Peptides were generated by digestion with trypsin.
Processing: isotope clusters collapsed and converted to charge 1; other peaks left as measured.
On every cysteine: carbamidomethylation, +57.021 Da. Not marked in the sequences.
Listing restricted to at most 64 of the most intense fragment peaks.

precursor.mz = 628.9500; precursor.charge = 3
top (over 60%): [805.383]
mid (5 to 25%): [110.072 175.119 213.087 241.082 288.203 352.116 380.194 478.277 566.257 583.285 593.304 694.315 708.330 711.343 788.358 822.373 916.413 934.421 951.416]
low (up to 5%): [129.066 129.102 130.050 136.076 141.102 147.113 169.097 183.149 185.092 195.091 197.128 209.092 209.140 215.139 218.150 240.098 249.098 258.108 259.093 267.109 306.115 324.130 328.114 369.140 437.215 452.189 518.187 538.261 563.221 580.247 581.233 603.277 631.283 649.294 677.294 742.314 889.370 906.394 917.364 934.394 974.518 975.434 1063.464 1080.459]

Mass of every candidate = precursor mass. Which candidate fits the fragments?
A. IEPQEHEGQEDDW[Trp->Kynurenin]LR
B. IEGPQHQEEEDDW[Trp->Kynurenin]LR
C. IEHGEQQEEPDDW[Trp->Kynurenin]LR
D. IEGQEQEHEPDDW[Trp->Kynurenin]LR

Final answer: C, IEHGEQQEEPDDW[Trp->Kynurenin]LR. Per candidate, the matched b and y ions number 5 for A, 5 for B, 15 for C and 9 for D.

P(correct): 0.90
Explained peaks:
| m/z | ion |
|---|---|
| 110.072 | Imm-H |
| 175.119 | y1 |
| 185.092 | int. PD-CO |
| 213.087 | int. PD |
| 215.139 | a2 |
| 240.098 | int. EQ-H2O |
| 241.082 | int. EE-H2O |
| 249.098 | int. EH-H2O |
| 258.108 | int. EQ |
| 259.093 | int. EE |
| 267.109 | int. EH |
| 288.203 | y2 |
| 324.130 | int. EHG |
| 328.114 | int. PDD |
| 380.194 | b3 |
| 437.215 | b4 |
| 452.189 | int. HGEQ |
| 478.277 | y3 |
| 518.187 | int. PDDW[Trp->Kynurenin] |
| 538.261 | a5 |
| 566.257 | b5 |
| 593.304 | y4 |
| 677.294 | b6-NH3 |
| 694.315 | b6 |
| 708.330 | y5 |
| 788.358 | y6-NH3 |
| 805.383 | y6 |
| 822.373 | b7 |
| 916.413 | y7-H2O |
| 934.394 | b8-NH3 |
| 934.421 | y7 |
| 951.416 | b8 |
| 1063.464 | y8 |
| 1080.459 | b9 |